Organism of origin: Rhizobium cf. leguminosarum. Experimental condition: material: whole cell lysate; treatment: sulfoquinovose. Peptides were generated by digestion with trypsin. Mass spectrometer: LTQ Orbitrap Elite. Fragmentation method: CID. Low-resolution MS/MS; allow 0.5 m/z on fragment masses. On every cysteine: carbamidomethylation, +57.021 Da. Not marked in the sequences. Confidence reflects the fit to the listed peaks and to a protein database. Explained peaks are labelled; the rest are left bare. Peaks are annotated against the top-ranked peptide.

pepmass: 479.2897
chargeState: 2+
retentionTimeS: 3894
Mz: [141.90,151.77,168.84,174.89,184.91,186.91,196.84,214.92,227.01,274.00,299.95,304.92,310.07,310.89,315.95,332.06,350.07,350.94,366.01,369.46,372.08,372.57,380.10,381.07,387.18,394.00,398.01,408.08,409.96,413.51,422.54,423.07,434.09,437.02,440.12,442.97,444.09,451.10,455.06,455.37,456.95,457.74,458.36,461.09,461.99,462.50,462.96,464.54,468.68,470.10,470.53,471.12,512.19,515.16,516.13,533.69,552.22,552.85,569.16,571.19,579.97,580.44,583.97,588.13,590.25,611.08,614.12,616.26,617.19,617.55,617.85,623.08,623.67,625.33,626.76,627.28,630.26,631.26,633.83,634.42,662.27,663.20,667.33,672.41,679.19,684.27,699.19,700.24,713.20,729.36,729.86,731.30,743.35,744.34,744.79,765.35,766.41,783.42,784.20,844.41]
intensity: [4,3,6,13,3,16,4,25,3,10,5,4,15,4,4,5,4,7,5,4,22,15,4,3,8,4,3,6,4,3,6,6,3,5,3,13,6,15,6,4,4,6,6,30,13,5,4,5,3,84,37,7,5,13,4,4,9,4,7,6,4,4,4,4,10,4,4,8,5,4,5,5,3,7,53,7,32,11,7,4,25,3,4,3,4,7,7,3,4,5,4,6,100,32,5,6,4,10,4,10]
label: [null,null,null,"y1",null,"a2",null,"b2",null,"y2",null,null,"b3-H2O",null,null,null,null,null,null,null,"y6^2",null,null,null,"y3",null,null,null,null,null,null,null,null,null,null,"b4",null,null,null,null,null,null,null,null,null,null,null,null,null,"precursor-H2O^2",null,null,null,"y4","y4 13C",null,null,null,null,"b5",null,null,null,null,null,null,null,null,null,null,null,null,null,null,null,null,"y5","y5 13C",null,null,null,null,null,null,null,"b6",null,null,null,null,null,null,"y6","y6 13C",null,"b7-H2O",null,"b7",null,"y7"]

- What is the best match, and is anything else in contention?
  LTLDQLVR
Match confidence: 0.99
Close rivals: nothing close

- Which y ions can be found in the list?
  y1, y2, y3, y4, y5, y6 and y7.

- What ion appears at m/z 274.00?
  The peak at m/z 274.00 belongs to y2, i.e. the last 2 residues (VR), charge 1+.

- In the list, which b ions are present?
  b2, b4, b5, b6 and b7.